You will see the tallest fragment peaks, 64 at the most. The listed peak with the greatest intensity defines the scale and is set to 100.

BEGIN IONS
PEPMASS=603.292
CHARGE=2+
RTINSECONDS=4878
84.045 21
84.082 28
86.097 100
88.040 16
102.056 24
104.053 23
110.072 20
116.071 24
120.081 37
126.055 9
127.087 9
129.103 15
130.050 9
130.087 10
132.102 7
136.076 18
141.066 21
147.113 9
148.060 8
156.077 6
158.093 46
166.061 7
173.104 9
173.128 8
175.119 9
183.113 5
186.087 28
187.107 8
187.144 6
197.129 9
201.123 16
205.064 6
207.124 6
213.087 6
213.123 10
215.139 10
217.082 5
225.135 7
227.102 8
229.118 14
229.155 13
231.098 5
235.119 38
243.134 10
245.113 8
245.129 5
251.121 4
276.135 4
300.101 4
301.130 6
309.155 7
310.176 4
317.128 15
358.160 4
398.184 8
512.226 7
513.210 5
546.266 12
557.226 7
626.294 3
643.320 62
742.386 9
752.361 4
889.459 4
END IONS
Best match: NAMFVPHYNL
Estimated confidence: 99%
Mods: none; Elemental formula: C56H80N14O14S; Calculated monoisotopic mass: 1204.5699 Da; Backbone bonds with an ion: 6 of 9; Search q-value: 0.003; Specificity: one end was not made by the enzyme; Order not fixed by the main ion series: N1-A2, H7-N9
What each peak is: 132.102: y1, 546.266: y4, 643.320: y5, 742.386: y6, 889.459: y7, 186.087: b2, 317.128: b3, 229.118: y2-NH3, 626.294: y5-NH3, 300.101: b3-NH3, 158.093: a2, 197.129: int VP, 207.124: int PH-CO, 235.119: int PH, 301.130: int HY, 398.184: int PHY, 512.226: int PHYN, 86.097: immonium L/I, 104.053: immonium M, 110.072: immonium H, 120.081: immonium F, 136.076: immonium Y

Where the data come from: For digestion, trypsin was used. MS instrument: Q Exactive.